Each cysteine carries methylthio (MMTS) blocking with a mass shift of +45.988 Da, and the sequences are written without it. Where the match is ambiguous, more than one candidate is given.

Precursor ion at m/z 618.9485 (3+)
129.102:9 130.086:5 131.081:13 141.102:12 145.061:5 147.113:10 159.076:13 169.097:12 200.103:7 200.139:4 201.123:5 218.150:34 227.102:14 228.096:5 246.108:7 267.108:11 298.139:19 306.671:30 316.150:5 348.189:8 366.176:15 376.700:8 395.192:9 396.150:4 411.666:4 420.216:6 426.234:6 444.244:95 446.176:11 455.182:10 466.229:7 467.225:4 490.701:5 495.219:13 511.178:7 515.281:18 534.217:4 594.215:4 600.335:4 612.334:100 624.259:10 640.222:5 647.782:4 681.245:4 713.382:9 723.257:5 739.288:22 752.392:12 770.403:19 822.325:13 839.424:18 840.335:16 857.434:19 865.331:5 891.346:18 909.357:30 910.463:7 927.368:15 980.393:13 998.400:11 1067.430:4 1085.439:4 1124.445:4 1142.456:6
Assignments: 147.11 (y1 +K), 218.15 (y2 +A), 444.24 (y4 +PE), 515.28 (y5 +A), 612.33 (y6 +P), 306.67 (y6^2+), 713.38 (y7 +T), 770.40 (y8 +G), 857.43 (y9 +S), 366.18 (b3 +VEH), 495.22 (b4 +E), 624.26 (b5 +E), 739.29 (b6 +D), 840.34 (b7 +T), 927.37 (b8 +S), 998.40 (b9 +A), 1085.44 (b10 +S), 1142.46 (b11 +G), 129.10 (y1-H2O), 130.09 (y1-NH3), 200.14 (y2-H2O), 426.23 (y4-H2O), 348.19 (y7-H2O^2+), 752.39 (y8-H2O), 376.70 (y8-H2O^2+), 839.42 (y9-H2O), 420.22 (y9-H2O^2+), 910.46 (y10-H2O), 822.33 (b7-H2O), 411.67 (b7-H2O^2+), 909.36 (b8-H2O), 455.18 (b8-H2O^2+), 980.39 (b9-H2O), 490.70 (b9-H2O^2+), 1067.43 (b10-H2O), 534.22 (b10-H2O^2+), 1124.45 (b11-H2O), 201.12 (a2), 467.23 (a4), 131.08 (int SA-CO), 141.10 (int PA-CO), 145.06 (int SG), 159.08 (int SA), 169.10 (int PA), 227.10 (int PE), 228.10 (int SAS-H2O), 246.11 (int SAS), 267.11 (int EH), 298.14 (int APE), 395.19 (int PAPE), 396.15 (int EHE), 466.23 (int PAPEA), 511.18 (int HEED)
Best hit: VEHEEDTSASGTPAPEAK
P(correct): 99%
Could also be: none in contention
Mods: none
Molecular formula: C76H119N21O33
Precursor error: -2.3 ppm
Backbone bonds with an ion: 14 of 17
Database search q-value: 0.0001
Residues whose order the peaks leave open: V1-H3, P15-E16

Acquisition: The material is from Marchantia polymorpha. Digestion: trypsin. The fragmentation method was HCD, and the measurements were made on Orbitrap Exploris 480.